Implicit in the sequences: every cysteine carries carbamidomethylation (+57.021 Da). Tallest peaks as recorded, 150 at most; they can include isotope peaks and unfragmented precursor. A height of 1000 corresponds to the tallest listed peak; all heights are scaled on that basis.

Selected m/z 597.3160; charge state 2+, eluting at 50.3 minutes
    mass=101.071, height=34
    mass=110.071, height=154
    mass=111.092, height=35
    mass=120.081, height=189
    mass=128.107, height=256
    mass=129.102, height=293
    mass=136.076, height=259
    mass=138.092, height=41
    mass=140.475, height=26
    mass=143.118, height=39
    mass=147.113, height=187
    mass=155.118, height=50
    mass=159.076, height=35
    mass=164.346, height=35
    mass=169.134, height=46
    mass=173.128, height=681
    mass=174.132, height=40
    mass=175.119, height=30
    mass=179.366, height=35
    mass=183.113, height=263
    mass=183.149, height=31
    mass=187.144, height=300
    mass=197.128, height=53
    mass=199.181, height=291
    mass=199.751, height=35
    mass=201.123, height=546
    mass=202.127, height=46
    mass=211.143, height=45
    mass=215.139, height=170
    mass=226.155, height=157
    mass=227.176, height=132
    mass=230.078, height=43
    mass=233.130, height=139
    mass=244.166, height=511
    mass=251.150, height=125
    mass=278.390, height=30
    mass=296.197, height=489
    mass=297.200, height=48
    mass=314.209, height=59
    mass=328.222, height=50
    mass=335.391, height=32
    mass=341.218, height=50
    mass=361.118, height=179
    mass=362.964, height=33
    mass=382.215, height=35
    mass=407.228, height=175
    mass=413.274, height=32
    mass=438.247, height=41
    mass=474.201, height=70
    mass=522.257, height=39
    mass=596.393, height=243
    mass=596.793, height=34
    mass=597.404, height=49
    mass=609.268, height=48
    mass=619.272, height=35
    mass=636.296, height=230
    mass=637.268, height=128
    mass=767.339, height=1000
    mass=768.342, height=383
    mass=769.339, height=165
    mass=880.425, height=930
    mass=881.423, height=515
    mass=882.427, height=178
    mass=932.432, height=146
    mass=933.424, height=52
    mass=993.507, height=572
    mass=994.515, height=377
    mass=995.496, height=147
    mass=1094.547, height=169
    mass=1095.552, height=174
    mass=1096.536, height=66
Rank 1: VTIIMNDYPK (tentative); else VTILMNDYPK (tentative)
These differ only by I and L, which have the same mass.
Measured neutral mass: 1192.617 Da
Fragment matches, assuming the first: 129.102 y1-H2O, 136.076 imm(Y), 147.113 y1, 173.128 a2, 174.132 a2 isotope, 183.113 b2-H2O, 187.144 int(TI-CO), 197.128 int(TI-H2O), 199.181 int(II-CO), 201.123 b2, 202.127 b2 isotope, 215.139 int(TI), 226.155 y2-H2O, 227.176 int(II), 230.078 int(ND), 244.166 y2, 296.197 b3-H2O, 297.200 b3-H2O isotope, 314.209 b3, 328.222 int(TII), 361.118 int(MND), 407.228 y3, 474.201 int(IMND), 522.257 y4, 619.272 y5-NH3, 636.296 y5, 767.339 y6, 768.342 y6 isotope, 769.339 y6 2nd isotope, 880.425 y7, 881.423 y7 isotope, 882.427 y7 2nd isotope, 993.507 y8, 994.515 y8 isotope, 1094.547 y9, 1095.552 y9 isotope

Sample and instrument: Sample organism: Homo sapiens. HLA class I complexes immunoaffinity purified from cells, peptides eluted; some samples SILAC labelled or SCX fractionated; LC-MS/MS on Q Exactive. Sample details: strain: SUP-B15; material: cells; extract: HLA class I bound peptides (immunoprecipitation); method: Q Exactive. Fragmentation technique: HCD.